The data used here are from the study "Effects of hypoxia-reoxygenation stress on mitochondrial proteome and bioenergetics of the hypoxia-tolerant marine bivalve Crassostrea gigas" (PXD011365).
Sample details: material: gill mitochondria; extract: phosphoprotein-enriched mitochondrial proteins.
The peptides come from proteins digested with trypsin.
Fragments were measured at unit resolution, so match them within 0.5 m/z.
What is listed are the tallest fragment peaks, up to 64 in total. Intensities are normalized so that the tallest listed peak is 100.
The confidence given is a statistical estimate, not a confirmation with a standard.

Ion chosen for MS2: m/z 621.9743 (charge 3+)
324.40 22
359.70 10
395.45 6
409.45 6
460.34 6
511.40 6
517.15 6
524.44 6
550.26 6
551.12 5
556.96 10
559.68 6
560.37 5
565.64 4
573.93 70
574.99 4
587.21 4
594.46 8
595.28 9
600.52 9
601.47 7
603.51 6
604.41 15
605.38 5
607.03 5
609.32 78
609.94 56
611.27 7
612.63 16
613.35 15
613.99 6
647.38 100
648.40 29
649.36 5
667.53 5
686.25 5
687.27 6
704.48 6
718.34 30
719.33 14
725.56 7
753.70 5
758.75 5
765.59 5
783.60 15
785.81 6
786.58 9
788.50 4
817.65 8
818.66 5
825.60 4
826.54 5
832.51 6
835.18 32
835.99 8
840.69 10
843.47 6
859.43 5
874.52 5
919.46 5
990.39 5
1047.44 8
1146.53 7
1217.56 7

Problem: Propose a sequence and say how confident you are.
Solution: AINPENGFFGVAPGTNMK - almost certain

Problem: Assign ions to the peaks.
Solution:
- 324.40: y6²⁺
- 359.70: y7²⁺
- 511.40: y10²⁺
- 524.44: b10²⁺
- 550.26: y5
- 573.93: b11²⁺
- 600.52: b12-H2O²⁺
- 604.41: y12-H2O²⁺
- 609.32: b12²⁺
- 613.35: y12²⁺
- 647.38: y6
- 648.40: y6 M+1
- 718.34: y7
- 719.33: y7 M+1
- 783.60: y15²⁺
- 840.69: y16²⁺
- 843.47: b8
- 859.43: b17²⁺
- 874.52: y9
- 990.39: b9
- 1047.44: b10
- 1146.53: b11
- 1217.56: b12